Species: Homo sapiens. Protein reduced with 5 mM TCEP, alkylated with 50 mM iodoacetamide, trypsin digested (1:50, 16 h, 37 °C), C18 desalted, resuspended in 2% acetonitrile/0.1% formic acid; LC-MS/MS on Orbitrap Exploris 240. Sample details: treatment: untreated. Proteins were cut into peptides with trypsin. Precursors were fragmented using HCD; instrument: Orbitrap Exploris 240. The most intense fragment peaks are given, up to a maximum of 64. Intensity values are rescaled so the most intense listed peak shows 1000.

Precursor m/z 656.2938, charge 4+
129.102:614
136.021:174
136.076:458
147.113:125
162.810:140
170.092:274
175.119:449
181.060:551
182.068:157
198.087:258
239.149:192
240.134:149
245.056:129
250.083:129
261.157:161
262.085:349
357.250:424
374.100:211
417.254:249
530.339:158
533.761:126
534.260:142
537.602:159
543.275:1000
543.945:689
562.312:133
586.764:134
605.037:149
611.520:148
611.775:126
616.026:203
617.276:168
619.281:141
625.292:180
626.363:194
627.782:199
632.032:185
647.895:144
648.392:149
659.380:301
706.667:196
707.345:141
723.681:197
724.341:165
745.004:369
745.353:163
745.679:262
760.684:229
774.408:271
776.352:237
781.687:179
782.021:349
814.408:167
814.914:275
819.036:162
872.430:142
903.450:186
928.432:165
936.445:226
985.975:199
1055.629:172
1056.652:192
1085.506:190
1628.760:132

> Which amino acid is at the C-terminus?
Arginine (R)

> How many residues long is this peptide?
20 residues in total.

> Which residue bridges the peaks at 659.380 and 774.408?
The separation is 115.028, consistent with aspartate (D) at residue mass 115.027.

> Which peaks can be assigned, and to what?
| m/z | ion |
|---|---|
| 136.076 | imm. Y |
| 175.119 | y1 |
| 198.087 | b2-CH4SO |
| 245.056 | b2-NH3 |
| 262.085 | b2 |
| 417.254 | y3 |
| 530.339 | y4 |
| 533.761 | y8^2+ |
| 534.260 | y8^2+ isotope |
| 543.275 | y12^3+ |
| 627.782 | y19^4+ |
| 659.380 | y5 |
| 706.667 | y16^3+ |
| 745.004 | y17^3+ |
| 774.408 | y6 |
| 814.408 | y12^2+ |
| 814.914 | y12^2+ isotope |
| 903.450 | y7 |
| 936.445 | y14^2+ |
| 985.975 | y15^2+ |

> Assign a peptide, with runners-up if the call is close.
NM[Oxidation]QDM[Oxidation]VEDYRNKYEDEINKR - secure, 99%